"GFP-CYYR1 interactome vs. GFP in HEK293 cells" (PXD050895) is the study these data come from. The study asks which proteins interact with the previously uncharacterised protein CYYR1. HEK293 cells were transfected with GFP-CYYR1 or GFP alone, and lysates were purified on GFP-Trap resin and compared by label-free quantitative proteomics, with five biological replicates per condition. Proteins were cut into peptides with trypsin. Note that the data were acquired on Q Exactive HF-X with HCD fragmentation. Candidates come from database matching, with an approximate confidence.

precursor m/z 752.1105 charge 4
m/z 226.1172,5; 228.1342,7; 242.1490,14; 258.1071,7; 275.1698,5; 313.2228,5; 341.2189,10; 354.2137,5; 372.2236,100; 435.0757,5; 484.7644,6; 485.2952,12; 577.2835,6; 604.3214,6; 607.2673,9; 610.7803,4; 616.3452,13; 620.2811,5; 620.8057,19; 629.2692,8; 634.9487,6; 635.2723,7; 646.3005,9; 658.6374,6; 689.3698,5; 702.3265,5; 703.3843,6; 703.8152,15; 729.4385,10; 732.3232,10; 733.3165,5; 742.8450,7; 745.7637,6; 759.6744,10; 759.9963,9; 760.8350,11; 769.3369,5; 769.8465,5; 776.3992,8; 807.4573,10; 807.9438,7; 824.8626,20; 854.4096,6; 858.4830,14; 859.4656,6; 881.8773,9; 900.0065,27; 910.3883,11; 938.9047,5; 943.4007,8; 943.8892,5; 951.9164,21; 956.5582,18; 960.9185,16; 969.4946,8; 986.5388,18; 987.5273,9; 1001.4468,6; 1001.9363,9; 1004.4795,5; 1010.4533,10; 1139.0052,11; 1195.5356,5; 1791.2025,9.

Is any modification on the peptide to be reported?
Yes, it bears deamidation on N14.

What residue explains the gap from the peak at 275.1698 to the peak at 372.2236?
The two peaks differ by 97.0538; this matches proline (P), residue mass 97.0528.

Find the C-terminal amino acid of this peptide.
Lysine (K).

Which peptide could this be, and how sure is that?
GRGGPPGQFHDNAN[Deamidated]GGQNGTVQEIMIPAGK (confident)

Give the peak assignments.
  226.1172 int. PAG
  228.1342 int. VQ
  258.1071 int. QE
  275.1698 y3
  354.2137 y4-H2O
  372.2236 y4
  484.7644 y9-H2O++
  607.2673 b19+++
  610.7803 b12++
  616.3452 y6
  646.3005 b13++
  703.8152 b14++
  729.4385 y7
  732.3232 b15++
  759.6744 b23+++
  760.8350 b16++
  824.8626 b17++
  858.4830 y8
  881.8773 b18++
  910.3883 b19++
  951.9164 b20-H2O++
  960.9185 b20++
  969.4946 y9-NH3
  986.5388 y9
  1001.4468 b21-H2O++
  1001.9363 b21-NH3++
  1010.4533 b21++
  1139.0052 b23++
  1195.5356 b24++